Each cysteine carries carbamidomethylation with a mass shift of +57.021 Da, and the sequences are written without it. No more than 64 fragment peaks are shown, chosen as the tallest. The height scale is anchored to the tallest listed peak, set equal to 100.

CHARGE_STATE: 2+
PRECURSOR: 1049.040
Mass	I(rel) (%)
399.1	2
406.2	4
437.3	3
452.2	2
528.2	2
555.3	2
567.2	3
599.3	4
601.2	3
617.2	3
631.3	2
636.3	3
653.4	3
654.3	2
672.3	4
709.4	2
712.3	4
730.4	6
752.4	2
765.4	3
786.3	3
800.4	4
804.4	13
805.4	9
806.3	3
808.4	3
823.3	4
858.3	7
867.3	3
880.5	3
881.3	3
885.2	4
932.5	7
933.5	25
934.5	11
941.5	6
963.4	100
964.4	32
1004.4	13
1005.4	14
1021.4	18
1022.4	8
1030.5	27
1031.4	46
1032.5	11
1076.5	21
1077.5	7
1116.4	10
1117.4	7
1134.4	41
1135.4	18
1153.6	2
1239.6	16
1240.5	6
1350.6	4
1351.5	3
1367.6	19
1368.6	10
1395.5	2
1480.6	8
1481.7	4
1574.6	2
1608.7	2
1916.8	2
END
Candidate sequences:
1) VAASCGAIQYIPTELDQVR[Label:13C(6)] (prob. 0.99)
Formula: C84[13C]6H147N25O30S | Share of listed intensity explained: 60% | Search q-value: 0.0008 | From protein: Eukaryotic translation initiation factor 3 subunit M (EIF3M, Q7L2H7) | Protein positions: 130-148 | Observed mass: 2096.065 Da
Explained peaks: 528.2 = b6-H2O; 599.3 = b7-H2O; 617.2 = b7; 636.3 = y5; 712.3 = b8-H2O; 730.4 = b8; 765.4 = y6; 858.3 = b9; 963.4 = y8; 964.4 = y8 13C; 1004.4 = b10-NH3; 1021.4 = b10; 1022.4 = b10 13C; 1076.5 = y9; 1077.5 = y9 13C; 1116.4 = b11-H2O; 1134.4 = b11; 1135.4 = b11 13C; 1239.6 = y10; 1240.5 = y10 13C; 1350.6 = y11-NH3; 1351.5 = y11-NH3 13C; 1367.6 = y11; 1368.6 = y11 13C; 1480.6 = y12; 1481.7 = y12 13C; 1574.6 = b15; 1608.7 = y14; 1916.8 = b18

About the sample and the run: Organism of origin: Homo sapiens. Conditions of this sample: strain: 293T; material: cell lysate; extract: streptavidin affinity purification. The peptides result from digestion with trypsin. The instrument in this experiment was LTQ Orbitrap Velos. Fragment tolerance: 0.5 m/z.